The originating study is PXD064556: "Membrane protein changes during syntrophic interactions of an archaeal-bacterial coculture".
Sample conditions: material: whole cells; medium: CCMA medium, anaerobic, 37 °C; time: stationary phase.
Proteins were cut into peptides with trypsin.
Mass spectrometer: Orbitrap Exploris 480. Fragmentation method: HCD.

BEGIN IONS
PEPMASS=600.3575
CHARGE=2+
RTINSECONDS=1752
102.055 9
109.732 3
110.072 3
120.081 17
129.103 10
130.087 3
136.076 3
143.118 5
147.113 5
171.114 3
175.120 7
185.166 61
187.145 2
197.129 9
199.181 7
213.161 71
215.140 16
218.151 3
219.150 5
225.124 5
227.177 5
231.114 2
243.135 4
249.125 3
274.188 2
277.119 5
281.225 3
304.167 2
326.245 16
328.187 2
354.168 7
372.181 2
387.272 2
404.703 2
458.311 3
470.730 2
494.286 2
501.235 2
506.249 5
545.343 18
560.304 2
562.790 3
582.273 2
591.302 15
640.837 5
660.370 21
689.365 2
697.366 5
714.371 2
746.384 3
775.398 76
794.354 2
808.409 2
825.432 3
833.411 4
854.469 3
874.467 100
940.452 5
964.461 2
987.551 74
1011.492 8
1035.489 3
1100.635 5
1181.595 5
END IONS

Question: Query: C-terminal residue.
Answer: Residue: arginine (R).

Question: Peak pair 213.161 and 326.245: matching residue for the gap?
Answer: A gap of 113.084 fits leucine or isoleucine (L/I), residue mass 113.084.

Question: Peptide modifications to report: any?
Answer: No, there is none to report.

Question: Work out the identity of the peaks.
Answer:
ion	m/z
y1	175.120
y2	274.188
y3	387.272
y4	458.311
y5	545.343
y6	660.370
y7	775.398
y8	874.467
y9	987.551
y10	1100.635
b2	213.161
b3	326.245
a2	185.166
int. LI-CO	199.181
int. LI	227.177
int. IVD	328.187

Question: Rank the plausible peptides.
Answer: VLIVDDSALVR
Chance of being right: 0.99
Looks chimeric with: ELEFVGLADQHDNLAK [z=3] - y1 147.113, y2 218.151, b2 243.135, y5 560.304, y6 697.366, y8 940.452, y9 1011.492, y11 1181.595